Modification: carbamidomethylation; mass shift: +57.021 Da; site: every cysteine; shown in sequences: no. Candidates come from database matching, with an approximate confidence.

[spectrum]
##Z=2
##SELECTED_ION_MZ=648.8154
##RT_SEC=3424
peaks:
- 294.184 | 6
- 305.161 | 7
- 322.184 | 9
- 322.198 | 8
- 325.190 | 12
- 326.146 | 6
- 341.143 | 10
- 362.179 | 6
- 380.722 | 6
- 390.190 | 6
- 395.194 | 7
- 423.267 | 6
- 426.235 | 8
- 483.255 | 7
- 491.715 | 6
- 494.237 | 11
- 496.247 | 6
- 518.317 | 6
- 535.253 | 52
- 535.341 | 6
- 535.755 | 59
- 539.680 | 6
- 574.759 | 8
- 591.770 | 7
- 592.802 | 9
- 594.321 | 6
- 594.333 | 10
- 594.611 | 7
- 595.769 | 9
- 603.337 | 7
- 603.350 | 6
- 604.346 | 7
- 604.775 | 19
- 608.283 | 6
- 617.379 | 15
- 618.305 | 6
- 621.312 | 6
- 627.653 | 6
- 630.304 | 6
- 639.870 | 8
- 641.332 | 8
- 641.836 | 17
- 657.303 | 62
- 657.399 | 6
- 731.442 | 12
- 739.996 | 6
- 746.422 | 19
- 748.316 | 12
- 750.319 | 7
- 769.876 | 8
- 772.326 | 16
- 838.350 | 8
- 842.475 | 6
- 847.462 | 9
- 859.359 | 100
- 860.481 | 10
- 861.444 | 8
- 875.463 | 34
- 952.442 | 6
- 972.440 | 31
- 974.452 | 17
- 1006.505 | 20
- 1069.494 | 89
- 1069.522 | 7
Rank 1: NLPLSDYGDFR [99%]
Monoisotopic mass: 1295.6146 Da | Precursor mass error: +1.3 ppm | Matched intensity: 49% | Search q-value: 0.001 | Order not shown by the fragments: N1-L2, G8-D9, F10-R11
Marked peaks: y2-17 = 305.161, y2 = 322.184, b3 = 325.190, y4 = 494.237, y9(2+) = 535.253, y9(2+) M+1 = 535.755, y5 = 657.303, y6 = 772.326, y7 = 859.359, y8 = 972.440, y9 = 1069.494

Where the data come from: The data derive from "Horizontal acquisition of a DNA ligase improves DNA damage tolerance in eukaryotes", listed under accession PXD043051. Sample origin: Adineta vaga. Cleavage enzyme: trypsin. The mass spectrometer was timsTOF Pro.